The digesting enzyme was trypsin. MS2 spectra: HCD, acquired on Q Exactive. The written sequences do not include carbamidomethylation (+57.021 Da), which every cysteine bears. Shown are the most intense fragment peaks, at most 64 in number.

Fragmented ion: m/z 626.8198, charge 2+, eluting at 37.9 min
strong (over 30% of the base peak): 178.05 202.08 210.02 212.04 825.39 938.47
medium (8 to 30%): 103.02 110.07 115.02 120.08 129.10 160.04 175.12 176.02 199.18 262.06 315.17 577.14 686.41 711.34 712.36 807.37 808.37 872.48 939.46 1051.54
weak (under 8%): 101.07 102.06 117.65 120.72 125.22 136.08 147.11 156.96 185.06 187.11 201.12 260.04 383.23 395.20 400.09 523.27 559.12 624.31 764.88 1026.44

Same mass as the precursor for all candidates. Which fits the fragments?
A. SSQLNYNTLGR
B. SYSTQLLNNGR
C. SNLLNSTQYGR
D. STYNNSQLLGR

Option C, SNLLNSTQYGR. Series b and y, matched ions: 2 for A, 1 for B, 10 for C and 1 for D.

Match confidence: 99%
Marked peaks:
immonium Q: 101.07
immonium Y: 136.08
y1: 175.12
b2-NH3: 185.06
b2: 202.08
b3: 315.17
y3: 395.20
y4: 523.27
y5: 624.31
y6: 711.34
b7-H2O: 712.36
y7-H2O: 807.37
y7-NH3: 808.37
y7: 825.39
y8: 938.47
y9: 1051.54